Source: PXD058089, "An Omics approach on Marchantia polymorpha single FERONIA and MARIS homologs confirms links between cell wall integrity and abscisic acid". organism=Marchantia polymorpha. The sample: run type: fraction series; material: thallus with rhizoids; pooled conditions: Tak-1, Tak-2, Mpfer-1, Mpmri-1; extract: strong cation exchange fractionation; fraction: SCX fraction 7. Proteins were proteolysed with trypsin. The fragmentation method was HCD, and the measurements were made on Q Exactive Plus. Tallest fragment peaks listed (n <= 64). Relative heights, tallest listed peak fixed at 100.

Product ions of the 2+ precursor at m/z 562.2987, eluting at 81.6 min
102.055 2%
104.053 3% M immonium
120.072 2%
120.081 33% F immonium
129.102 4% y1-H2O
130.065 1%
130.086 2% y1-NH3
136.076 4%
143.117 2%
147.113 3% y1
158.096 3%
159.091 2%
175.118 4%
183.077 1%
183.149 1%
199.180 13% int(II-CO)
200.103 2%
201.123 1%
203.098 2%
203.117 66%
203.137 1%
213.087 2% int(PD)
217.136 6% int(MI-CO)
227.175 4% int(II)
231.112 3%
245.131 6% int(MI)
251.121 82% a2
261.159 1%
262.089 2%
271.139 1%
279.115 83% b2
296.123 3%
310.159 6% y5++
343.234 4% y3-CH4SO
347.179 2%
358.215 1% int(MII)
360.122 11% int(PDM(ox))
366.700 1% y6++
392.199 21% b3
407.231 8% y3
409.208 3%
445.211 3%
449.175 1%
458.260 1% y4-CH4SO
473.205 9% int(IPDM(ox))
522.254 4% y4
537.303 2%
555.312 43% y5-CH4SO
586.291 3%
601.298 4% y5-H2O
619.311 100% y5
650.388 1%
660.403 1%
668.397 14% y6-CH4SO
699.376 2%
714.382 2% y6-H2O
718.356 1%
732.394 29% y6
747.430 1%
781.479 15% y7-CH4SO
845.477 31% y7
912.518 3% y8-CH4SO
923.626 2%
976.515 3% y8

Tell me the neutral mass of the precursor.
1122.583 Da; that is (m/z − 1.00728) times 2.

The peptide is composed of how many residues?
A total of 9 residues.

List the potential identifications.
{"FMIIPDM(ox)LK": 0.99}

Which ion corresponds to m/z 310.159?
The ion at m/z 310.159 is y5++, corresponding to the last 5 residues (PDMLK), charge 2+.

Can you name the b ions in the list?
b2 and b3.

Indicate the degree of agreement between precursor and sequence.
Calculation gives m/z 562.2981, hence an error of +1.0 ppm.

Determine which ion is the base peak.
m/z 619.311 represents y5, namely the last 5 residues (PDMLK), charge 1+.